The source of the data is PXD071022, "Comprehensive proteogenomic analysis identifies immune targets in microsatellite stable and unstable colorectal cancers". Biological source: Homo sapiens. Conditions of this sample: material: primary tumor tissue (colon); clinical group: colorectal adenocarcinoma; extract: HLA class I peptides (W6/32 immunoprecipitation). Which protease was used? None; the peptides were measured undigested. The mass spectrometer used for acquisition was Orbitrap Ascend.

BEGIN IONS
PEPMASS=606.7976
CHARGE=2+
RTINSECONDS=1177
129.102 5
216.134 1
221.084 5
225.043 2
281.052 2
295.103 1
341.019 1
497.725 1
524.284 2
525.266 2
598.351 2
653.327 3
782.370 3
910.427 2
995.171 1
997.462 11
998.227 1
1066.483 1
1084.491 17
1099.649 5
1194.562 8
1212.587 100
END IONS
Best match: KSSQEEVRSY, firm
Modifications: none
Chemical formula: C50H81N15O20
Calculated mass: 1211.5782 Da
Share of listed intensity explained: 80%
Backbone bonds with an ion: 6 of 9
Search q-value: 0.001
From protein: Heterogeneous nuclear ribonucleoprotein F (HNRNPF, P52597)
Precursor neutral mass: 1211.581 Da
Order not shown by the fragments: V7-Y10
Marked peaks: 216.13 = b2; 524.28 = y4; 653.33 = y5; 782.37 = y6; 910.43 = y7; 997.46 = y8; 1066.48 = y9-H2O; 1084.49 = y9; 1212.59 = parent